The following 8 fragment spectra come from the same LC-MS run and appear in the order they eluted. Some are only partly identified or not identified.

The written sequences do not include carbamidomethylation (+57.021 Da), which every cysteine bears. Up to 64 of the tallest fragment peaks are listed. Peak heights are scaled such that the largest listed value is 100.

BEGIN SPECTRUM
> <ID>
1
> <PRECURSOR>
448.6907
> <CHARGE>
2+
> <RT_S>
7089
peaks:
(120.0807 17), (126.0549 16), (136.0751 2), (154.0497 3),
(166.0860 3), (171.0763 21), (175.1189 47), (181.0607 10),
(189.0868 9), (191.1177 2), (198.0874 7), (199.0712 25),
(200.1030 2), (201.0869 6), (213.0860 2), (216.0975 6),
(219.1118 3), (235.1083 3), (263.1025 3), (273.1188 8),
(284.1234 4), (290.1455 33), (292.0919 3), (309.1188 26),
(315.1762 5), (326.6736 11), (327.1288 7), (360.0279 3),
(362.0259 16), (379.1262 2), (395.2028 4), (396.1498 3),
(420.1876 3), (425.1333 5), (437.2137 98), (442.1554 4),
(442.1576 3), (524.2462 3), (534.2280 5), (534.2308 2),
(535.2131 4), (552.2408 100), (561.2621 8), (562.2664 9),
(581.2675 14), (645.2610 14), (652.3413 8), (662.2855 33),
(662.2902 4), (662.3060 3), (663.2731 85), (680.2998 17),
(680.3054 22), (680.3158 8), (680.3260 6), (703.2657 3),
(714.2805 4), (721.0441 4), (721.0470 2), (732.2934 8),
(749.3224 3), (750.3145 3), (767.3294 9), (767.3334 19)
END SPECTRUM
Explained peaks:
immonium F 120.08
y1 175.12
a2 189.09
int(SQ-H2O) 198.09
b2-H2O 199.07
int(SQ) 216.10
int(DF-CO) 235.11
int(DF) 263.10
y2-NH3 273.12
y2 290.15
b3-H2O 327.13
y3-NH3 420.19
y3 437.21
b4-H2O 442.16
y4-H2O 534.23
y4-NH3 535.21
y4 552.24
y5-H2O 662.29
y5-NH3 663.27
y5 680.30
y6-H2O 749.32
y6 767.33
Likeliest peptide: ESQDFDR - very high, 99%
PTMs: none
Calculated mass: 895.3672 Da
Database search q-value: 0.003
Protein's organism: Schaalia odontolytica
Order not shown by the fragments: none

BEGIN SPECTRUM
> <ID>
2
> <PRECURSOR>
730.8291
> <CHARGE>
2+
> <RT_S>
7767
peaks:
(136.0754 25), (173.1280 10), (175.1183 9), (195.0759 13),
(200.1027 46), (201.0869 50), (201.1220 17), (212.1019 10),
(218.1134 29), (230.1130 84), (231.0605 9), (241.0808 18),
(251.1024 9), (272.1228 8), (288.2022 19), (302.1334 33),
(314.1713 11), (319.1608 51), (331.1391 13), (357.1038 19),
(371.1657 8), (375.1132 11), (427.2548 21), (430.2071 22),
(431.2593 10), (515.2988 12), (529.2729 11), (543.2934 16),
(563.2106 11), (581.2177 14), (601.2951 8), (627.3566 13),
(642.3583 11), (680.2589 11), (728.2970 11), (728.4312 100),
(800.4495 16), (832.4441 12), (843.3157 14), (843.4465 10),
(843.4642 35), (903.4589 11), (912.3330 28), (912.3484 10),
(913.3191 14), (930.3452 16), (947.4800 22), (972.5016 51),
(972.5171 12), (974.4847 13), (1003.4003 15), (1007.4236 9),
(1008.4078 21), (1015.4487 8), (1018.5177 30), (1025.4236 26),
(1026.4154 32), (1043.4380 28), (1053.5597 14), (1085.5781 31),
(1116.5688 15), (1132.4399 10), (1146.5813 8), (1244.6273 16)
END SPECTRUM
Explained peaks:
immonium Y 136.08
y2-H2O 200.10
y2-NH3 201.09
y2 218.11
b2 251.10
y3-NH3 302.13
y3 319.16
b5-H2O 563.21
b5 581.22
b7 843.32
b8-H2O 912.33
b8-NH3 913.32
b8 930.35
b9-H2O 1025.42
b9 1043.44
Likeliest peptide: YSNSEFDSLVTQA - very high, 99%
PTMs: none
Calculated mass: 1459.6467 Da
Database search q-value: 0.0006
Protein's organism: Schaalia odontolytica
Order not shown by the fragments: Y1-S2, N3-E5, F6-D7, Q12-A13

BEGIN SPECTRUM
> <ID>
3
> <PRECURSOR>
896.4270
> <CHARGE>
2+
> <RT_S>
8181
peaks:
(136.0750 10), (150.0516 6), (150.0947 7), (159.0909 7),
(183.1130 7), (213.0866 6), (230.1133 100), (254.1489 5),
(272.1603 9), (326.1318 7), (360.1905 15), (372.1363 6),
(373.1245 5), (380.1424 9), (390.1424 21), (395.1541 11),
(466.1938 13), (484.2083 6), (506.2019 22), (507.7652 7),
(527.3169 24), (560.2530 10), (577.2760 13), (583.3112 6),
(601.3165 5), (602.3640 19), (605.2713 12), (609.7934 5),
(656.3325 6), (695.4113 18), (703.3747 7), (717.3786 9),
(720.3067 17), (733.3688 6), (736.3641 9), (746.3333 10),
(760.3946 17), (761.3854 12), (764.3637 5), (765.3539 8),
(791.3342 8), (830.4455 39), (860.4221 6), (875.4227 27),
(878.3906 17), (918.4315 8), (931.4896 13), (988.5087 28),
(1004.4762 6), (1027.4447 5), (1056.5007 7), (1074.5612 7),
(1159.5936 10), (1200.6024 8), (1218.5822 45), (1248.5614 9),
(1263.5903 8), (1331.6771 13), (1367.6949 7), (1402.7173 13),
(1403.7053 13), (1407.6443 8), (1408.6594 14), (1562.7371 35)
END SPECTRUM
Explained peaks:
y2-NH3 213.09
y2 230.11
y3-H2O 372.14
y3-NH3 373.12
y3 390.14
b10-H2O^2+ 507.77
b12^2+ 609.79
b9 931.49
b12 1218.58
b13 1331.68
b14 1402.72
b15 1562.74
Likeliest peptide: KGVEESSLTTADIACPN - moderate, 80%

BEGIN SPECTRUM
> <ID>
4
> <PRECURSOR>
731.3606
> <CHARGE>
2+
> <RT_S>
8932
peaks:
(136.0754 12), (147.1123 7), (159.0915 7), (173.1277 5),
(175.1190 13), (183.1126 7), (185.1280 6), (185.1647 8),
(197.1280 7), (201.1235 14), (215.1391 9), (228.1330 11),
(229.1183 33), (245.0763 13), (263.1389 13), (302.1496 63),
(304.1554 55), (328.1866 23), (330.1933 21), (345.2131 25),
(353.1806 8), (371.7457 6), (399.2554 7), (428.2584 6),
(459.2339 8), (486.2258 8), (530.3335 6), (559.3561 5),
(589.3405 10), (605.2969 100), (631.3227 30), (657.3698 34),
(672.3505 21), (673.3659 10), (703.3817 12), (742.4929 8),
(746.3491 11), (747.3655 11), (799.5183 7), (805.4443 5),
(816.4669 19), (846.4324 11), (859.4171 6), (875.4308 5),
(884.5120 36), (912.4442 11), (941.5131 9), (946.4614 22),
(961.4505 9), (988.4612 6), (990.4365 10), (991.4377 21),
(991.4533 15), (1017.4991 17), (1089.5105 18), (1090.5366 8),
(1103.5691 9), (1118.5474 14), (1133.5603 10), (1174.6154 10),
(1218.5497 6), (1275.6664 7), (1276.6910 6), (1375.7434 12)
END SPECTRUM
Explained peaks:
y1 147.11
immonium W 159.09
y6 747.37
y7 846.43
y8-H2O 941.51
y10 1103.57
y11 1174.62
y12 1275.67
Likeliest peptide: WTAGSIVDEQVEK - moderate, 65%

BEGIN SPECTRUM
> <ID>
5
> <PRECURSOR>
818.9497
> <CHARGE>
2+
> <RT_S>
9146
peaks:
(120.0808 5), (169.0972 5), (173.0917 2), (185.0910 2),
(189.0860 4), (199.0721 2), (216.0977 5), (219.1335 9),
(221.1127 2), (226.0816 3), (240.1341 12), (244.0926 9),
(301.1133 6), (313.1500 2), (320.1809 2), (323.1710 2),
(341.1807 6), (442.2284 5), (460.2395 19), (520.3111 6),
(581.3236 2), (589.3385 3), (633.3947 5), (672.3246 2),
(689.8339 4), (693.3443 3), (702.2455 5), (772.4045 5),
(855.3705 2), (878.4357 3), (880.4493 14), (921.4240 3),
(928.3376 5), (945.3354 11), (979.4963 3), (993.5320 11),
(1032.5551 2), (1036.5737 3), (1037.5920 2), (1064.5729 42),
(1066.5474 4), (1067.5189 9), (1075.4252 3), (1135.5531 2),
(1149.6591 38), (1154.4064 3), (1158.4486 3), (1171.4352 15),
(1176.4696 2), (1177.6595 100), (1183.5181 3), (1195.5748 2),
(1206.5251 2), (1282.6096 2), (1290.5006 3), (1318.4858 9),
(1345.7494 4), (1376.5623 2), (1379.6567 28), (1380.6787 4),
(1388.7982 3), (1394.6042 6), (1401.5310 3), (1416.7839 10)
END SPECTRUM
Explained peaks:
int(PA) 169.10
int(AT) 173.09
y2 221.11
int(PAA) 240.13
int(PAAT) 341.18
y5-H2O 442.23
y5 460.24
b11^2+ 589.34
b8 880.45
b9 993.53
a10 1036.57
b10 1064.57
a11 1149.66
b11 1177.66
b13 1345.75
b14 1416.78
Likeliest peptide: VARPTPEELALPAATT - high, 90%
PTMs: none
Calculated mass: 1635.8832 Da
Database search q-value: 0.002
Order not shown by the fragments: V1-E8, P12-A13

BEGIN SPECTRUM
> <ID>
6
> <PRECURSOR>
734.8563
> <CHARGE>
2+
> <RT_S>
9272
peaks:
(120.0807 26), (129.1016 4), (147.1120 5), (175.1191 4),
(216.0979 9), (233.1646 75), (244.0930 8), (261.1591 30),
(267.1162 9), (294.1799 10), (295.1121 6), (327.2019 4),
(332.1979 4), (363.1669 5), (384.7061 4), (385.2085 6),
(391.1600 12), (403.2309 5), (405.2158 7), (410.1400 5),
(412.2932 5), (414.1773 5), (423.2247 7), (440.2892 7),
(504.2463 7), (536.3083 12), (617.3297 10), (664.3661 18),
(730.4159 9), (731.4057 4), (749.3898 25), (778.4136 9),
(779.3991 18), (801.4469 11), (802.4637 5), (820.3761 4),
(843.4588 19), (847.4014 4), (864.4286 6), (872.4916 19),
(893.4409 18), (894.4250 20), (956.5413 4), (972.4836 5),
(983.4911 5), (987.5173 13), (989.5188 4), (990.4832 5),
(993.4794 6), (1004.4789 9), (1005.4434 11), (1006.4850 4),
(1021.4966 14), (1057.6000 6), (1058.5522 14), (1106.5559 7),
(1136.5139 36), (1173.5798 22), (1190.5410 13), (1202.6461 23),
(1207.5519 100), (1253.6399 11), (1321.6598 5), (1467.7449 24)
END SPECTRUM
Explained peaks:
immonium F 120.08
y1-H2O 129.10
y1 147.11
int(DQ-CO) 216.10
a2 233.16
int(DQ) 244.09
b2 261.16
y2 294.18
b3 332.20
y3-H2O 405.22
y3 423.22
y4 536.31
y6 664.37
y7 778.41
y8 893.44
y9-NH3 1004.48
y9 1021.50
y10 1136.51
y11-NH3 1190.54
y11 1207.55
Likeliest peptide: FIADQDNGALEFK picked at isotope +1 - high, 90%
PTMs: none
Calculated mass: 1466.7042 Da
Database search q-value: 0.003
Protein's organism: Schaalia odontolytica
Order not shown by the fragments: F1-I2, G8-A9

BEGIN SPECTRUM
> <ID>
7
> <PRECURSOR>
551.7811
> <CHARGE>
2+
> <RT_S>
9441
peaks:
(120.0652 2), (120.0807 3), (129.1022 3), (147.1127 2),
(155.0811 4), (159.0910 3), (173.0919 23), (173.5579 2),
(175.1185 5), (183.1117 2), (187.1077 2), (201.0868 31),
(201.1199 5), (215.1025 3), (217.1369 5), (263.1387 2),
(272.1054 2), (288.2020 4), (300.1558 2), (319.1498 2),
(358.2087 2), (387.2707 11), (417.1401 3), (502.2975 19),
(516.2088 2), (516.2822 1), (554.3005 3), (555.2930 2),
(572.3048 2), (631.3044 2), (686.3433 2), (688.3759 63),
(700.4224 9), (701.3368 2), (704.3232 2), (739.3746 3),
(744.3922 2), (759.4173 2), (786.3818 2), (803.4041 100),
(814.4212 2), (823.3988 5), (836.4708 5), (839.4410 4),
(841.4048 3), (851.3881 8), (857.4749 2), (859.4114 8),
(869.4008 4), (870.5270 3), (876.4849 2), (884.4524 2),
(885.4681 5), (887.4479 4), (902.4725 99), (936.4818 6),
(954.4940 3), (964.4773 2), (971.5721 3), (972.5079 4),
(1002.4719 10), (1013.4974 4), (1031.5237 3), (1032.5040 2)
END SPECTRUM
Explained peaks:
immonium W 159.09
a2 173.09
y1 175.12
int(VD-CO) 187.11
b2 201.09
int(VD) 215.10
y2 288.20
b3 300.16
y3 387.27
int(DWD) 417.14
y4 502.30
int(VDWD) 516.21
y5 688.38
y6-NH3 786.38
y6 803.40
y7 902.47
y8-H2O 1013.50
y8 1031.52
Likeliest peptide: AEVDWDVIR - very high, 99%
PTMs: none
Calculated mass: 1101.5455 Da
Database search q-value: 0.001
Order not shown by the fragments: none

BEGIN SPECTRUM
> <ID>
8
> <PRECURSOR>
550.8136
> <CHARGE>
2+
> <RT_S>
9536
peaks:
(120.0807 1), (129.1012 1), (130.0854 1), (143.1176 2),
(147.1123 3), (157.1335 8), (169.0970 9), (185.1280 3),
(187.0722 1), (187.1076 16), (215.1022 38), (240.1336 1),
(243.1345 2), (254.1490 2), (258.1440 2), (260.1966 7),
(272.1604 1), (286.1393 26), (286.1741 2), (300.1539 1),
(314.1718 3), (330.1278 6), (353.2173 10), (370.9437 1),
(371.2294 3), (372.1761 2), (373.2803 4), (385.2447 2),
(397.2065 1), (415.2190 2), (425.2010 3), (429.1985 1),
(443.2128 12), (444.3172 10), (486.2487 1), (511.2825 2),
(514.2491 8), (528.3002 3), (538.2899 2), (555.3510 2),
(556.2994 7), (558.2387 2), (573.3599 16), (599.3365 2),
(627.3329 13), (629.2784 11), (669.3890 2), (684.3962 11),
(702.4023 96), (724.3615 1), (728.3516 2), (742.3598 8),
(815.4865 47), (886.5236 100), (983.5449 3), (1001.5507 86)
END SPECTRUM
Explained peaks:
y1-H2O 129.10
y1-NH3 130.09
y1 147.11
int(AI-CO) 157.13
int(AI) 185.13
int(DA) 187.07
a2 187.11
b2 215.10
int(IE) 243.13
a3 258.14
y2 260.20
b3 286.14
int(DAI) 300.15
int(AIE) 314.17
int(EEA) 330.13
int(IEE) 372.18
y3 373.28
int(DAIE) 429.20
int(AIEE) 443.21
y4 444.32
y5-H2O 555.35
y5 573.36
y6-H2O 684.40
y6 702.40
b7 728.35
y7 815.49
y8 886.52
y9-H2O 983.54
y9 1001.55
Likeliest peptide: VDAIEEALLK - very high, 99%
PTMs: none
Calculated mass: 1099.6125 Da
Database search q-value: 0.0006
Protein's organism: Schaalia odontolytica
Order not shown by the fragments: none

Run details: Biological source: Schaalia odontolytica. The peptides come from proteins digested with trypsin. The instrument was Orbitrap Fusion.